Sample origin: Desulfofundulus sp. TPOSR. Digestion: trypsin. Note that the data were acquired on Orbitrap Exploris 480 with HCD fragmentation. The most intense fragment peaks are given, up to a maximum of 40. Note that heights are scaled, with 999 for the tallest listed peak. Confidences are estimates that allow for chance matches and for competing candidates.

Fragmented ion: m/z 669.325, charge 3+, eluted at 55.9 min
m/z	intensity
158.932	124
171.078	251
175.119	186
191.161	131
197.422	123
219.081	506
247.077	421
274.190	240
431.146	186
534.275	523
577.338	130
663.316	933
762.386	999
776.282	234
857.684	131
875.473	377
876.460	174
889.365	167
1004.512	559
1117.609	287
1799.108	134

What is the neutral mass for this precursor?
Computed: 2004.953 Da. Method: (m/z − 1.00728) × 3.

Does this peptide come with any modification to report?
No modification to report.

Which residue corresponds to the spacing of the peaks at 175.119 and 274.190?
The distance between the peaks is 99.071, which fits the residue mass of valine (V), 99.068.

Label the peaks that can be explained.
y1 = 175.119, y2 = 274.190, y4 = 534.275, y5 = 663.316, y6 = 762.386, y7 = 875.473, y8 = 1004.512, y9 = 1117.609, b2 = 247.077, b7 = 776.282, b8 = 889.365, a2 = 219.081, int(DDAE) = 431.146

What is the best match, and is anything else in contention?
DMVDDAELLELVEMEVR
Probability correct: 0.99

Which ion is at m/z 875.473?
Assignment for m/z 875.473: y7, i.e. the last 7 residues (LVEMEVR), charge 1+.

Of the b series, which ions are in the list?
b2, b7 and b8.